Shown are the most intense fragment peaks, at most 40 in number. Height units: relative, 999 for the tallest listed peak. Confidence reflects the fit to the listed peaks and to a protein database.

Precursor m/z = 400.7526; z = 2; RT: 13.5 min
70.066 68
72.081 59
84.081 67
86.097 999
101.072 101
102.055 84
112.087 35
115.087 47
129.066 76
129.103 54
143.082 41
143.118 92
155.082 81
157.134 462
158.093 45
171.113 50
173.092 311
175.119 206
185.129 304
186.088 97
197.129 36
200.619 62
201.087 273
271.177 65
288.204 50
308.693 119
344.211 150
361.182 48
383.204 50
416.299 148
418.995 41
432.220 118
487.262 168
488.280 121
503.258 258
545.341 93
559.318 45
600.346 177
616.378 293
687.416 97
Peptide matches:
* LAAIEKR, toss-up
* LAAELRK, long shot
More than one sequence is compatible with the scan.
Peak annotations under the best match:
immonium L/I 86.097
a2 157.134
b2 185.129
y5 616.378
y1 175.119
y6++ 344.211
y5++ 308.693
y6 687.416
y4 545.341
immonium E 102.055
immonium K-NH3 84.081
internal AA-CO 115.087
y1-NH3 158.093
internal AA 143.082
immonium R-NH3 112.087

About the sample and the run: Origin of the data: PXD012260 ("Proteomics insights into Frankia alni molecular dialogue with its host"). The sample was sourced from Frankia alni ACN14a. The sample: strain: ACN14a. The enzyme used for digestion was trypsin. Instrument for these spectra: Q Exactive.